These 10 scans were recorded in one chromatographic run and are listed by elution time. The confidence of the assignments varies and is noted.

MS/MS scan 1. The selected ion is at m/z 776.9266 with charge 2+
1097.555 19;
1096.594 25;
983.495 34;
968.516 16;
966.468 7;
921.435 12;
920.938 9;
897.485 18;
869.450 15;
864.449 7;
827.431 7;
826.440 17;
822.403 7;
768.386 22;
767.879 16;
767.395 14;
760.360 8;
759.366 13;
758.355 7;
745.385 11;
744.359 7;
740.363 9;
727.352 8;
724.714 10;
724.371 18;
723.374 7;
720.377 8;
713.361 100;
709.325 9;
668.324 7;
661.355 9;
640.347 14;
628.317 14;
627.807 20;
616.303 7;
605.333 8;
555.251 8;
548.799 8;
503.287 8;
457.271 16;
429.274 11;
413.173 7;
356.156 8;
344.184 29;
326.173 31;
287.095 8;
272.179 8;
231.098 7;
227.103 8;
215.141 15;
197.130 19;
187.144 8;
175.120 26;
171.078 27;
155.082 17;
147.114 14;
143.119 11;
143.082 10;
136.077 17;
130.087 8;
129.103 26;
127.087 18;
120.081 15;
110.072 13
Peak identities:
147.114 y1
503.287 y4
640.347 y5
768.386 y6
869.450 y7
983.495 y8
1096.594 y9
548.799 y9++
605.333 y10++
720.377 y12++
215.141 b2
344.184 b3
457.271 b4
129.103 y1-H2O
130.087 y1-NH3
966.468 y8-NH3
661.355 y11-NH3++
197.130 b2-H2O
326.173 b3-H2O
187.144 a2
429.274 a4
110.072 H immonium
Candidate sequences:
#1 LTEIINTQHE[Methyl]NVK 0.85

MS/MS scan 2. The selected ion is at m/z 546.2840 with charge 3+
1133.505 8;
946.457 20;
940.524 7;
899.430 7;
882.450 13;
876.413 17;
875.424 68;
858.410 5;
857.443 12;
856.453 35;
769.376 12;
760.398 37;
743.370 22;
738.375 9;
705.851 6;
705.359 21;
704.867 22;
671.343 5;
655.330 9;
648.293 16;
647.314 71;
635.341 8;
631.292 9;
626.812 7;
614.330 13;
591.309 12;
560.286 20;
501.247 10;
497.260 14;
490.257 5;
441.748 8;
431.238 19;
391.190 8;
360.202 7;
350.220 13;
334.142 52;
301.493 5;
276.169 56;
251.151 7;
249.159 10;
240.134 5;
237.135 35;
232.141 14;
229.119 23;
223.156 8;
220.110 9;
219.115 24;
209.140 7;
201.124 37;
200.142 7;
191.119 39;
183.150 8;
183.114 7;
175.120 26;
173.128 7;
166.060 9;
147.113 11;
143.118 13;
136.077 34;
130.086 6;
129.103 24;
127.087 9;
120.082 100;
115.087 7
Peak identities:
175.120 y1
276.169 y2
391.190 y3
490.257 y4
591.309 y5
738.375 y6
626.812 y10++
655.330 y11++
704.867 y12++
769.376 y13++
229.119 b2
899.430 b8
201.124 a2
120.082 F immonium
Candidate sequences:
#1 VEVGK[Methyl]DQEFTVDTR 0.55
#2 VEVGKDQE[Methyl]FTVDTR 0.20
#3 VEVGKD[Methyl]QEFTVDTR 0.15

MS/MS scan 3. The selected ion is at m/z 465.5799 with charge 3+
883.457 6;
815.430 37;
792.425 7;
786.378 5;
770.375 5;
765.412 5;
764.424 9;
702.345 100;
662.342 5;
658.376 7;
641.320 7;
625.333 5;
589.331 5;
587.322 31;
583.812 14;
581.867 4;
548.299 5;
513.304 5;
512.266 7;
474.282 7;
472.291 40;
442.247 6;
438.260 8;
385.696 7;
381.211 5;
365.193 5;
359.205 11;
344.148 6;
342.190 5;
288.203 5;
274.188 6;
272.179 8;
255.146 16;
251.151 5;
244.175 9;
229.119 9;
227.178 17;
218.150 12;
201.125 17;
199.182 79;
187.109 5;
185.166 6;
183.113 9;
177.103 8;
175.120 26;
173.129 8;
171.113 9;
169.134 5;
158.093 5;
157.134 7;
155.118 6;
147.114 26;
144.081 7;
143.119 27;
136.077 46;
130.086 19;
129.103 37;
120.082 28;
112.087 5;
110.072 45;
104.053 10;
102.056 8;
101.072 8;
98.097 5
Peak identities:
147.114 y1
218.150 y2
381.211 y3
625.333 y5
583.812 y9++
641.320 y10++
229.119 b2
770.375 b6
385.696 b6++
883.457 b7
129.103 y1-H2O
130.086 y1-NH3
201.125 a2
104.053 M immonium
110.072 H immonium
120.082 F immonium
136.077 Y immonium
Candidate sequences:
#1 LDHK[Methyl]FDLMYAK 0.65
#2 LDHKFD[Methyl]LMYAK 0.20

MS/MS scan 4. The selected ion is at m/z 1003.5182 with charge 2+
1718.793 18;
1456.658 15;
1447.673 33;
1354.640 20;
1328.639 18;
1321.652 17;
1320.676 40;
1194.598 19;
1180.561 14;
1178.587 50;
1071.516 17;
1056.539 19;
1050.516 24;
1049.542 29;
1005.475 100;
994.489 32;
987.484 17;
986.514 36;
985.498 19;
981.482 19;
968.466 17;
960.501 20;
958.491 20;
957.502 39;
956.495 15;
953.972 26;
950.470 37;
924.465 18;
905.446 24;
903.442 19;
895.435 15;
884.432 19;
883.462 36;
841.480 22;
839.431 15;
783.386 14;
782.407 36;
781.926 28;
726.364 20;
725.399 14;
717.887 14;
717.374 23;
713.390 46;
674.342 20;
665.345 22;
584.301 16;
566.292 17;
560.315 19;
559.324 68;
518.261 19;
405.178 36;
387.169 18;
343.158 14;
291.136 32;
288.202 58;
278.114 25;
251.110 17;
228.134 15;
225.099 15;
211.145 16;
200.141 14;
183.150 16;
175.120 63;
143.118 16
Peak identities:
175.120 y1
288.202 y2
559.324 y5
674.342 y6
950.470 y8
1049.542 y9
1178.587 y10
1320.676 y11
717.374 y12++
839.431 y14++
903.442 y15++
953.972 y16++
957.502 b8
1056.539 b9
1447.673 b12
1718.793 b15
994.489 precursor-H2O++
Candidate sequences:
#1 VTQDELK[Methyl]EVFEDAAEIR 0.65
#2 VTQDELKE[Methyl]VFEDAAEIR 0.25

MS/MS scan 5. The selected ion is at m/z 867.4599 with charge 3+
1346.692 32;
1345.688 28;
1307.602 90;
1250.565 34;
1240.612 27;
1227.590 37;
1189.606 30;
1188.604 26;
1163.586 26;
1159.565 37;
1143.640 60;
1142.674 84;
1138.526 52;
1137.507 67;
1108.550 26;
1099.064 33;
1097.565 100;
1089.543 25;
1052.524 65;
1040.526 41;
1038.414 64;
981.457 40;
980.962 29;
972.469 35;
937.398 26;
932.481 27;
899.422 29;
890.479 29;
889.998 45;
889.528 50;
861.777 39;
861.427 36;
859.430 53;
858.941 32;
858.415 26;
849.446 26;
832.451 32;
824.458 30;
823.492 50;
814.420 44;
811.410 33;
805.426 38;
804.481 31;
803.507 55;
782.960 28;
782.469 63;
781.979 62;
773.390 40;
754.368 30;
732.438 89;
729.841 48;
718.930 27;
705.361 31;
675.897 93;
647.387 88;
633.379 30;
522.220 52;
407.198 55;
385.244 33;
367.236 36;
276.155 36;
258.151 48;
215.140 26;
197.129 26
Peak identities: no ion series assigned
Candidate sequences: unassigned

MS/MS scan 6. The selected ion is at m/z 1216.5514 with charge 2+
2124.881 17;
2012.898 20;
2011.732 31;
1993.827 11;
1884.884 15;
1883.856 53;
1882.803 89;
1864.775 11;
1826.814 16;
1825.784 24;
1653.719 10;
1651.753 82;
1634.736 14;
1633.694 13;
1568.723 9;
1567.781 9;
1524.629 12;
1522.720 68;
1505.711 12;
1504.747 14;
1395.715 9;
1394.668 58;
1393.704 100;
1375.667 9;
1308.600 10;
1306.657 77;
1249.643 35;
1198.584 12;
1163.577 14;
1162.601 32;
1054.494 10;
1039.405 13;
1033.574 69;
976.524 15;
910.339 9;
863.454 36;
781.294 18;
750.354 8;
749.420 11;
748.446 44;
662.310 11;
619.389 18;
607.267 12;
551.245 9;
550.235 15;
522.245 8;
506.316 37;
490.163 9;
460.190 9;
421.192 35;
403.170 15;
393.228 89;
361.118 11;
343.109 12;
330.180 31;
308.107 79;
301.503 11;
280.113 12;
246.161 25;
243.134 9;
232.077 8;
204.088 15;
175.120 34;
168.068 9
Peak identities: no ion series assigned
Candidate sequences: unidentified

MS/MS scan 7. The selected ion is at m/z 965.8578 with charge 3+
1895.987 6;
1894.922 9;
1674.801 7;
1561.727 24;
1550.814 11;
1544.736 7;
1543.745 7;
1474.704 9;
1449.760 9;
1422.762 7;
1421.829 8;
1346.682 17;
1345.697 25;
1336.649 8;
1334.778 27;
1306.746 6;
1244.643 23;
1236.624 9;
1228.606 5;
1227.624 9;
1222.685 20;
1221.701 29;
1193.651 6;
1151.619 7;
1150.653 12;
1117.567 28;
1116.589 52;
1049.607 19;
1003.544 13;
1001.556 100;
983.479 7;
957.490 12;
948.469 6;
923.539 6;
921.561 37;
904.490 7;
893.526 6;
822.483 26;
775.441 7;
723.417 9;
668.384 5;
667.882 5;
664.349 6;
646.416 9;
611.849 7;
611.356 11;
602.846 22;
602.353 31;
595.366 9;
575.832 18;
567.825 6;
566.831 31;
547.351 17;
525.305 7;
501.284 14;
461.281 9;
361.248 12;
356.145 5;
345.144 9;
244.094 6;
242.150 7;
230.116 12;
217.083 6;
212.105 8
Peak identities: no ion series assigned
Candidate sequences: unassigned

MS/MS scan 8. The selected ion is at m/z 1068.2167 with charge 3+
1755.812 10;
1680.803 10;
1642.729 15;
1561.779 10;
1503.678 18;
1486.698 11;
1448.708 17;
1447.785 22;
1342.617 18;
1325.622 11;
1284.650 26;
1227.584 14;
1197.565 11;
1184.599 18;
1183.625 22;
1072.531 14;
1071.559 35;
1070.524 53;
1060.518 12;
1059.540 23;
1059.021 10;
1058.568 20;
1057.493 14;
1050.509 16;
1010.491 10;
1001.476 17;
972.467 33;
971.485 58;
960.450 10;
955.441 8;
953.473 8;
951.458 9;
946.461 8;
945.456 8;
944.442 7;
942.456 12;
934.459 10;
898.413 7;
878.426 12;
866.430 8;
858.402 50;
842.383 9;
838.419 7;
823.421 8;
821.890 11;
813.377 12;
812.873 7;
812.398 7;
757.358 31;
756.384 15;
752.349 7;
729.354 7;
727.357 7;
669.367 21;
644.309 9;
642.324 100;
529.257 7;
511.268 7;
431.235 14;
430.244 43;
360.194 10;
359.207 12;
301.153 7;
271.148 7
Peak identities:
359.207 y3
430.244 y4
642.324 y6
757.358 y7
858.402 y8
971.485 y9
1183.625 y11
271.148 b2
669.367 b6
1057.493 b9
529.257 b9++
1342.617 b12
1486.698 b14
821.890 b15++
878.426 b16++
1010.491 b18++
953.473 y9-H2O
1325.622 b12-NH3
812.873 b15-H2O++
813.377 b15-NH3++
951.458 b17-NH3++
1001.476 b18-H2O++
301.153 internal SGK[Formyl]
Candidate sequences:
#1 NRPTSISWDGLDSGK[Formyl]LYTLVLTDPDAPSR 0.90

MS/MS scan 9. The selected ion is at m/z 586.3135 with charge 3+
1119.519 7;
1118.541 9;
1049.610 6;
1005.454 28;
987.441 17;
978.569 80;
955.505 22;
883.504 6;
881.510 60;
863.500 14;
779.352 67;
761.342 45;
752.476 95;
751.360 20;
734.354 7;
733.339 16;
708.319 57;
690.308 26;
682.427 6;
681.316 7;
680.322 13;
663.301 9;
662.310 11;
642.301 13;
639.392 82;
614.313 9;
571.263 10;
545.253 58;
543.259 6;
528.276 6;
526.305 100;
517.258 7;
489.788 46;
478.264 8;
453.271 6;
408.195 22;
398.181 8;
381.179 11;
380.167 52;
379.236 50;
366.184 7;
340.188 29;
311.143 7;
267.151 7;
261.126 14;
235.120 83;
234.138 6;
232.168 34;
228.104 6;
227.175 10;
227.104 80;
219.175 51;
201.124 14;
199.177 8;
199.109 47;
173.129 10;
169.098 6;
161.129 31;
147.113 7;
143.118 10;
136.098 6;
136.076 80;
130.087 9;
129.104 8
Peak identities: no ion series assigned
Candidate sequences: no reliable match

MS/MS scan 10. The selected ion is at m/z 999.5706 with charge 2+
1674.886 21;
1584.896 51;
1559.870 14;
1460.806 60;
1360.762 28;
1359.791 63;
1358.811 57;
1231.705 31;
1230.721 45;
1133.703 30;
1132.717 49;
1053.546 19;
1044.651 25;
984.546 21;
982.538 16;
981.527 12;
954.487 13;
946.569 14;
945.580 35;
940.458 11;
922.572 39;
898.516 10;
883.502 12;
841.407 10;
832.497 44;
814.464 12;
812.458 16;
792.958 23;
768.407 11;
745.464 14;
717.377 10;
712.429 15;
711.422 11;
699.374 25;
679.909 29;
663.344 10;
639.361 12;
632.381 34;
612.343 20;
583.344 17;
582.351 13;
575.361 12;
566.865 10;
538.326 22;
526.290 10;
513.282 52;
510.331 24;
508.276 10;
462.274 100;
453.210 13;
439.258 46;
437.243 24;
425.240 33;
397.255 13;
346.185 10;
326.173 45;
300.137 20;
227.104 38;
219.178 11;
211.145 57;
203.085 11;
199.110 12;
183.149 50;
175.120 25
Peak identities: no ion series assigned
Candidate sequences: no peptide assigned

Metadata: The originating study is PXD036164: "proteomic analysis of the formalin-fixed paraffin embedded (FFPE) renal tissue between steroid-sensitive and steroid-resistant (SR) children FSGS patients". This sample is of Homo sapiens origin. Sample details: material: kidney biopsy, formalin-fixed paraffin-embedded; clinical group: focal segmental glomerulosclerosis (children). Proteolytic enzyme: trypsin. Measured on Q Exactive HF (HCD).